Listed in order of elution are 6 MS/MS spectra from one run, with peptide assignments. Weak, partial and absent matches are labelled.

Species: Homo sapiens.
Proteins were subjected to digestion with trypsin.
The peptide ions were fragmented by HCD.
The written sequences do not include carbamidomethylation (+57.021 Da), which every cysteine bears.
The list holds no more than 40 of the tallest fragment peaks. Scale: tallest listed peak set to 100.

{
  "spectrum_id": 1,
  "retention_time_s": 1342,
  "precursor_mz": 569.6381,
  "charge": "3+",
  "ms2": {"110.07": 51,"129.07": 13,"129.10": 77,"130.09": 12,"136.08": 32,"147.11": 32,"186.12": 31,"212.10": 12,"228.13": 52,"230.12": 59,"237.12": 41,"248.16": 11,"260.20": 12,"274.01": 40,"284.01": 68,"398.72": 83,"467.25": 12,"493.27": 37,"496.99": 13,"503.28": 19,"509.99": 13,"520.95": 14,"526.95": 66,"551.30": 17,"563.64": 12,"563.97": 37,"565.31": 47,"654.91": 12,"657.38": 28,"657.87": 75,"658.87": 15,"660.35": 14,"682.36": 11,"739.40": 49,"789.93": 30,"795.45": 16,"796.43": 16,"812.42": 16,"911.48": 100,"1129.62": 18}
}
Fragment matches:
mz,ion
110.07,H immonium
129.07,b2+
129.10,y1-H2O+
130.09,y1-NH3+
136.08,Y immonium
147.11,y1+
186.12,internal-GK
212.10,b3-H2O+
230.12,b3+
260.20,y2+
398.72,y7++
467.25,y8++
493.27,y13+++
503.28,y4+
526.95,y14+++
563.64,p-H2O+++
563.97,p-NH3+++
565.31,y10++
657.87,y12++
739.40,y13++
789.93,y14++
796.43,y7+
911.48,b9+
1129.62,y10+
Best match: GATYGKPVHHGVN[Deamidated]QLK
Posterior probability: 50%
Could also be: GATYGKPVHHGVNQ[Deamidated]LK (45%)
The site of the modification is ambiguous.

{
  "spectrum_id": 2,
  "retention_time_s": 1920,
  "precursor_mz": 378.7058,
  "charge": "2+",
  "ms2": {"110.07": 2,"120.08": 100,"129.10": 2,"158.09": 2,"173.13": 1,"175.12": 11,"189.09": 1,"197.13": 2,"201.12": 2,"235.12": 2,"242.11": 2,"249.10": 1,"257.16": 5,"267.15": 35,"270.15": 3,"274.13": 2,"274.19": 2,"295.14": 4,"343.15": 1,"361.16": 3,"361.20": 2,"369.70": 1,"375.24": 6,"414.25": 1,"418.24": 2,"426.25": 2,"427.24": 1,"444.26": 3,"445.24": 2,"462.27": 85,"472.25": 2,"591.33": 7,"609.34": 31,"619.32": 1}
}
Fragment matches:
mz,ion
120.08,F immonium
158.09,y1-NH3+
173.13,internal-TV-CO
175.12,y1+
189.09,internal-ST
201.12,internal-TV
257.16,y2-NH3+
267.15,a2+
274.19,y2+
295.14,b2+
369.70,p-H2O++
375.24,y3+
444.26,y4-H2O+
445.24,y4-NH3+
462.27,y4+
591.33,y5-H2O+
609.34,y5+
Best match: FFSTVR
Posterior probability: 99%
Share of listed intensity explained: 91%
Residues the ladder does not order: none

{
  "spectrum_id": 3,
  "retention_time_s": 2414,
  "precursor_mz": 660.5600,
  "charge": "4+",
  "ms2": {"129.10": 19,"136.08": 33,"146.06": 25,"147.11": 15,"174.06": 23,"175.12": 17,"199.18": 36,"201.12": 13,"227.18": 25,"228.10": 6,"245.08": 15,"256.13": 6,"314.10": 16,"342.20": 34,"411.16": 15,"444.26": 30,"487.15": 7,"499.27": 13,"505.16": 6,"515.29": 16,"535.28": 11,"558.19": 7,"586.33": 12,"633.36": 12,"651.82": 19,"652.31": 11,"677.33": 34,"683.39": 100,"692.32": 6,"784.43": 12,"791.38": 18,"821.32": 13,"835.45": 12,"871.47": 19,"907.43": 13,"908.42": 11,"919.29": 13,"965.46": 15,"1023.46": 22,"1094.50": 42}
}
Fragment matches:
mz,ion
146.06,a1+
174.06,b1+
175.12,y1+
342.20,y7++
444.26,y4+
487.15,b4-H2O+
505.16,b4+
515.29,y5+
558.19,b5-H2O+
586.33,y6+
683.39,y7+
784.43,y8+
871.47,y9+
Best match: [Acetyl]-MEDSASASLSSAAATGTSTSTPAAPTAR
Posterior probability: 90%
Share of listed intensity explained: 40%
Residues the ladder does not order: E2-S4, A5-T19, P25-A27

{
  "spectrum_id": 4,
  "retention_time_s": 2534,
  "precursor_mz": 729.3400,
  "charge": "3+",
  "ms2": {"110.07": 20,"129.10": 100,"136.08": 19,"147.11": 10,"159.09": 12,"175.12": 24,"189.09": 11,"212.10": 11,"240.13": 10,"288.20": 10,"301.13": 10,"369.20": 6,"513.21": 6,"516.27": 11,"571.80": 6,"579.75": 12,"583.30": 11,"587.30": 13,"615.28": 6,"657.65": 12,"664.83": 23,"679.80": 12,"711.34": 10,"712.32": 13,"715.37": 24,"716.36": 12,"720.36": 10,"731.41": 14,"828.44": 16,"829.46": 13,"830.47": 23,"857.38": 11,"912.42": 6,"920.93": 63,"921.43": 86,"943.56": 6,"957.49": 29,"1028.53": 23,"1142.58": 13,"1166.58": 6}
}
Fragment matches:
mz,ion
110.07,H immonium
136.08,Y immonium
159.09,W immonium
175.12,y1+
189.09,a2+
301.13,internal-YH
369.20,y3+
516.27,y4+
579.75,b9++
583.30,y10++
587.30,y5+
615.28,b10++
664.83,y11++
715.37,y6+
828.44,y7+
912.42,y15-H2O++
921.43,y15++
957.49,y8+
1028.53,y9+
Best match: SEKPN[Deamidated]WDYHAEIQAFGHR
Posterior probability: 90%
Could also be: SEKPNWDYHAEIQAFGHR as its M+1 isotope (10%)
Either deamidation, or the instrument picked a heavier isotope.
Share of listed intensity explained: 49%
Residues the ladder does not order: S1-K3, P4-D7, G16-H17

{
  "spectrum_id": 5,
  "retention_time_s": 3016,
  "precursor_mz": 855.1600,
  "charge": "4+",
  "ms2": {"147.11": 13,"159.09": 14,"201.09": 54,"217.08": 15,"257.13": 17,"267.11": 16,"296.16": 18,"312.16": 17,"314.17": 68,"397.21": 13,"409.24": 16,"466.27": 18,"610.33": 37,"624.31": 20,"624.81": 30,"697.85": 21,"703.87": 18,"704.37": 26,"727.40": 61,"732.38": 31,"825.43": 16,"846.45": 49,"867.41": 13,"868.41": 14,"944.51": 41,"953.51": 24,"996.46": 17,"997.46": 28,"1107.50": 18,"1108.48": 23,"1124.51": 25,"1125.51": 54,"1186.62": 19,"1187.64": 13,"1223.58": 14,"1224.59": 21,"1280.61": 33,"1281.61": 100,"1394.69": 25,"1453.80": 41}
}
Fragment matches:
mz,ion
147.11,y1+
159.09,W immonium
217.08,b2+
312.16,b3-H2O+
610.33,y6+
703.87,y14++
704.37,y14++ isotope
732.38,y15++
825.43,y17++
953.51,y9+
Best match: DTLPQSESHQEESWLSVGPGGEITELPASAHK as its M+1 isotope
Posterior probability: 60%
Could also be: DTLPQSESHQ[Deamidated]EESWLSVGPGGEITELPASAHK (20%); DTLPQ[Deamidated]SESHQEESWLSVGPGGEITELPASAHK (10%)

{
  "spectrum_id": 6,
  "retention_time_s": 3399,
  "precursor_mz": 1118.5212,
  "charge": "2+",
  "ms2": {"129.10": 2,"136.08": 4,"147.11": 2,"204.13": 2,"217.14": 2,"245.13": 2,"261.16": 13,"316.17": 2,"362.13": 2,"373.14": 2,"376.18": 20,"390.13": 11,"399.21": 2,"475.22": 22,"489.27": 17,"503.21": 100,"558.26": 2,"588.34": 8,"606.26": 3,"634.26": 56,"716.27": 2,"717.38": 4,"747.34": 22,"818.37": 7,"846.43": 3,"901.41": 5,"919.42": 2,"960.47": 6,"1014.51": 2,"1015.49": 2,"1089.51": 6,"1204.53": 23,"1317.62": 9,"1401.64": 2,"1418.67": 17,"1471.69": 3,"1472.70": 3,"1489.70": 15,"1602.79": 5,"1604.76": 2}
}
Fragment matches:
mz,ion
129.10,y1-H2O+
136.08,Y immonium
147.11,y1+
204.13,y2+
217.14,internal-LM-CO
245.13,internal-LM
261.16,y3+
316.17,internal-MLA
362.13,a3+
373.14,internal-ENE
376.18,y4+
390.13,b3+
475.22,a4+
489.27,y5+
503.21,b4+
588.34,y6+
606.26,a5+
634.26,b5+
717.38,y7+
747.34,b6+
818.37,b7+
846.43,y8+
901.41,b8-H2O+
919.42,b8+
960.47,y9+
1014.51,b9-H2O+
1089.51,y10+
1204.53,y11+
1317.62,y12+
1401.64,y13-NH3+
1418.67,y13+
1471.69,y14-H2O+
1472.70,y14-H2O+ isotope
1489.70,y14+
1602.79,y15+
Best match: [Gln->pyro-Glu]-QDYLMLATLDENEEVIDGGK
Posterior probability: 99%
Share of listed intensity explained: 97%
Residues the ladder does not order: Q1-Y3